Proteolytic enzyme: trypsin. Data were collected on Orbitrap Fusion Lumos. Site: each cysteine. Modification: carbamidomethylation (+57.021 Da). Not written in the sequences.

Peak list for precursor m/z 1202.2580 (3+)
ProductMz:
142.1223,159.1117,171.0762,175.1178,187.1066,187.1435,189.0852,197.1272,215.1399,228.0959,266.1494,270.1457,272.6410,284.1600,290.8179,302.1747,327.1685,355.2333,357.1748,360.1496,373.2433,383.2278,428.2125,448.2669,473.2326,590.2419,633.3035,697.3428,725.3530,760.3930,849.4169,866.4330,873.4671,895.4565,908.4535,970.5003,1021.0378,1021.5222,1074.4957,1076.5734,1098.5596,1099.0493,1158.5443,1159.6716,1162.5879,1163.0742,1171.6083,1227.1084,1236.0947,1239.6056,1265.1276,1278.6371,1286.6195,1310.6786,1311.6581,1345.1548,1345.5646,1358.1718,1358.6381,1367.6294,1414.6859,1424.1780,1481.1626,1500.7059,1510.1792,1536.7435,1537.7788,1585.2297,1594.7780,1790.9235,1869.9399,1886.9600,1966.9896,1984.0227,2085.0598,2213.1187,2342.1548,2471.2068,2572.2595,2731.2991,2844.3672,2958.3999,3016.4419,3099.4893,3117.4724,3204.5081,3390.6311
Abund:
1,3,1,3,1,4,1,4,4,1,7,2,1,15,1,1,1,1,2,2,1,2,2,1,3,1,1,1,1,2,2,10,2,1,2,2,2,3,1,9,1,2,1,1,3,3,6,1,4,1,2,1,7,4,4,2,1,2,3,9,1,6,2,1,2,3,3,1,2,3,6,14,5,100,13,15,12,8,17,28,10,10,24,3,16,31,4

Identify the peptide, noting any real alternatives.
ITSVSTGNLCTEEQTPPPRPEAYPIPTQTYTR [almost certain]

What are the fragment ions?
159.1117 internal SV-CO
171.0762 internal TS-H2O
175.1178 y1
187.1066 internal SV
187.1435 a2
189.0852 internal TS
197.1272 b2-H2O
215.1399 b2
284.1600 b3-H2O
302.1747 b3
360.1496 internal STGN
383.2278 b4-H2O
428.2125 internal PTQT
448.2669 internal PPPR
760.3930 b8
849.4169 y7-NH3
866.4330 y7
873.4671 b9
895.4565 y15++
1076.5734 y9
1098.5596 y19-NH3++
1162.5879 y20-H2O++
1163.0742 y20-NH3++
1171.6083 y20++
1227.1084 y21-H2O++
1236.0947 y21++
1286.6195 y22++
1310.6786 y11
1414.6859 y24-NH3++
1536.7435 y13
1869.9399 y16-NH3
1886.9600 y16
1966.9896 y17-NH3
1984.0227 y17
2085.0598 y18
2213.1187 y19
2342.1548 y20
2471.2068 y21
2572.2595 y22
3016.4419 y26
3099.4893 y27-H2O
3117.4724 y27
3204.5081 y28
3390.6311 y30

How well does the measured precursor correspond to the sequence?
Theory gives m/z 1202.2578; the error is then +0.2 ppm.

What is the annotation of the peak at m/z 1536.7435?
At m/z 1536.7435: y13, corresponding to the last 13 residues (PEAYPIPTQTYTR), charge 1+.

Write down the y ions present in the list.
y1, y7, y9, y11, y13, y15, y16, y17, y18, y19, y20, y21, y22, y26, y27, y28 and y30.

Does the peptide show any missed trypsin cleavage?
None were missed.